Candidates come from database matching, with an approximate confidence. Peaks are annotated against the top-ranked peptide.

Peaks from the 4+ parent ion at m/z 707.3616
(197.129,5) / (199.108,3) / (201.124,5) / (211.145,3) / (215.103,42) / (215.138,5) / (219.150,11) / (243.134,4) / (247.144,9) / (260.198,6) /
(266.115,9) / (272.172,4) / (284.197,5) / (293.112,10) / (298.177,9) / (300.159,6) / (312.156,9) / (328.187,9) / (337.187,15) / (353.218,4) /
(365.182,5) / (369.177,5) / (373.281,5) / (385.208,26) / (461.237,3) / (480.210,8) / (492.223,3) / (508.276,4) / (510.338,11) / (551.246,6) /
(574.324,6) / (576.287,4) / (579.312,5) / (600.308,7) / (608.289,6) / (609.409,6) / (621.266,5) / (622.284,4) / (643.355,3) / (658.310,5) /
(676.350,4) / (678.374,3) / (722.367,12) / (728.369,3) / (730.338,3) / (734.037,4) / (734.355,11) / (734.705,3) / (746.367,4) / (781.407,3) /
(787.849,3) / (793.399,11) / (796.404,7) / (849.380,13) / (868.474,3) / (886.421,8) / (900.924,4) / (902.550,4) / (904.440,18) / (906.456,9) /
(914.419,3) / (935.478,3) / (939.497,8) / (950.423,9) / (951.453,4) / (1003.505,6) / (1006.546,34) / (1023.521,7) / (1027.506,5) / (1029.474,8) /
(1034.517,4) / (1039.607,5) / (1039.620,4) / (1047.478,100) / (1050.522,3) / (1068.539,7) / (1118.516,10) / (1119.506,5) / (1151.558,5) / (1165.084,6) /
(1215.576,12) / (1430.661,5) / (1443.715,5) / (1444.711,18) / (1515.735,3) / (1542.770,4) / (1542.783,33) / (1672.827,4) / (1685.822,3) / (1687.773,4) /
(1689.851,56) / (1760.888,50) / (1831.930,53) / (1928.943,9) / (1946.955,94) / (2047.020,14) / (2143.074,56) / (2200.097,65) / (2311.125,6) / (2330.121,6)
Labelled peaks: y2 +IK = 260.198 | y3 +I = 373.281 | y4 +H = 510.338 | y5 +V = 609.409 | y7 +H[+57.0215]V = 902.550 | y8 +H = 1039.620 | y11 +C[+57.0215]ED = 1443.715 | y11^2 = 722.367 | y12 +V = 1542.783 | y13 +F = 1689.851 | y14 +A = 1760.888 | y15 +A = 1831.930 | y16 +D = 1946.955 | y17^2 +V = 1023.521 | y18 +P = 2143.074 | y19 +G = 2200.097 | y19^3 = 734.037 | y20^2 +E = 1165.084 | b2 +DV = 215.103 | b3 +L = 328.187 | b4 +G = 385.208 | b8 = 781.407 | y13-17 = 1672.827 | y16-18 = 1928.943 | y20-18 = 2311.125 | int(PV) = 197.129 | int(IE-28) = 215.138 | int(FV-28) = 219.150 | int(IE) = 243.134 | int(FV) = 247.144 | int(LGI) = 284.197 | int(PVD) = 312.156 | int(GPVD) = 369.177
Proposed peptide: DVLGIEGPVDAAFVC[+57.0215]EDHH[+57.0215]VVHIIK
Confidence: 65%
Other contenders: DVLGIEGPVDAAFVC[+57.0215]EDH[+57.0215]HVVHIIK (confidence 10%)
Observed mass: 2825.417 Da

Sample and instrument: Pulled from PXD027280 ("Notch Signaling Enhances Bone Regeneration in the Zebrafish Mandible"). The specimen is from Danio rerio. The digest was prepared with trypsin. Acquired on Q Exactive HF. Processing: isotope clusters collapsed and converted to charge 1; other peaks left as measured.